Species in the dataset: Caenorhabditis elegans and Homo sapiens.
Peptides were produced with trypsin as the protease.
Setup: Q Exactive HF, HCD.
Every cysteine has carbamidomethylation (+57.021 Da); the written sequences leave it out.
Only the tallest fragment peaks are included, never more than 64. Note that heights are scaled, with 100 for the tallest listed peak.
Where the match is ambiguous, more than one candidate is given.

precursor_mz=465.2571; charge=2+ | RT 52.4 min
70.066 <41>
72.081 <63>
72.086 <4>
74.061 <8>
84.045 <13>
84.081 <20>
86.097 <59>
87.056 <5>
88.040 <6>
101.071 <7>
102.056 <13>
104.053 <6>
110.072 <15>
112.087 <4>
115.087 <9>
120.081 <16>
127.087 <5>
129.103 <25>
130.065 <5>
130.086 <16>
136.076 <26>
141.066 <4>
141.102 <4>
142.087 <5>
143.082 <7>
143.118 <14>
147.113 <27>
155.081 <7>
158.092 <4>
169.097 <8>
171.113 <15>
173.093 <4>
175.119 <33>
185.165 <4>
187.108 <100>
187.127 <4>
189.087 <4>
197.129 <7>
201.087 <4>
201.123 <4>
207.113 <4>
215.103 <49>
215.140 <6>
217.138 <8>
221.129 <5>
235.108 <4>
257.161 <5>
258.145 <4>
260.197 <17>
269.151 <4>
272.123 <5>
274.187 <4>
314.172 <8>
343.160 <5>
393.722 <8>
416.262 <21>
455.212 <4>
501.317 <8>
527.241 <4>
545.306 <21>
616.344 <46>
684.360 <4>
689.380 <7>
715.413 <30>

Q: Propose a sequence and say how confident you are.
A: DVVAEAAVR 99%

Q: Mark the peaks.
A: 72.081 -> Imm-V, 84.045 -> Imm-E-H2O, 88.040 -> a1, 102.056 -> Imm-E, 112.087 -> Imm-R-NH3, 115.087 -> internal-AA-CO, 143.082 -> internal-AA, 143.118 -> internal-VA-CO, 158.092 -> y1-NH3, 171.113 -> internal-VA, 173.093 -> internal-AE-CO, 175.119 -> y1, 187.108 -> a2, 201.087 -> internal-AE, 215.103 -> b2, 257.161 -> y2-NH3, 272.123 -> internal-AEA, 274.187 -> y2, 314.172 -> b3, 343.160 -> internal-AEAA, 416.262 -> y4, 545.306 -> y5, 616.344 -> y6, 715.413 -> y7

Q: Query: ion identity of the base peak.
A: That peak, m/z 187.108, is a2: the first 2 residues (DV), charge 1+, minus CO.